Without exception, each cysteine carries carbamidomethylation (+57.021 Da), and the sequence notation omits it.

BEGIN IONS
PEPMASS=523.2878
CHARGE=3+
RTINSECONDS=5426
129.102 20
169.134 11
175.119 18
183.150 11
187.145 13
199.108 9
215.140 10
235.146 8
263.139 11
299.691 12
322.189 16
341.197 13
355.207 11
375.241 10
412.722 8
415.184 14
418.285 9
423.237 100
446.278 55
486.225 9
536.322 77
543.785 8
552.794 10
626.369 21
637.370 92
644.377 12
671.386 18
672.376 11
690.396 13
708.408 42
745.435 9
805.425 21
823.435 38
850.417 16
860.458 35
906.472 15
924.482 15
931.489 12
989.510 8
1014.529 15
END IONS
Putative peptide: KVFAPTTDATITFR [very high, 99%]
Mods: none | Molecular formula: C72H114N18O21 | Monoisotopic mass: 1566.8406 Da | Precursor mass error: +0.6 ppm | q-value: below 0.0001 | Neutral mass: 1566.842 Da | Residues whose order the peaks leave open: K1-F3, P5-T6
Peak assignments: y1 (175.119) | int. TI-CO (187.145) | int. PT (199.108) | int. TI (215.140) | y2 (322.189) | b3 (375.241) | int. PTTD (415.184) | a4 (418.285) | y3 (423.237) | b4 (446.278) | int. PTTDA (486.225) | y4 (536.322) | y10-H2O(2+) (552.794) | b6-H2O (626.369) | y5 (637.370) | b6 (644.377) | y6-H2O (690.396) | y6 (708.408) | b7 (745.435) | y7-H2O (805.425) | y7 (823.435) | b8 (860.458) | y8-H2O (906.472) | y8 (924.482) | b9 (931.489) | b10-H2O (1014.529)

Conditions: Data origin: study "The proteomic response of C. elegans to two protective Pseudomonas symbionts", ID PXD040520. In terms of species, the sample is from Caenorhabditis elegans. About 1,500 worms per replicate were lysed with SDS/guanidinium buffer, sonicated with glass beads, reduced, alkylated and digested by SP3. Label-free DDA HCD nanoLC-MS/MS used a 2 h gradient on a 50 cm C18 column with an Orbitrap Fusion Lumos. Recorded for this sample: material: whole body; genotype: wild type; treatment: Escherichia coli OP50 (control); time: 12 h post L4 (young adult); medium: peptone-free medium plates. Digestion protease: trypsin. Run on Orbitrap Fusion Lumos, fragmented with HCD.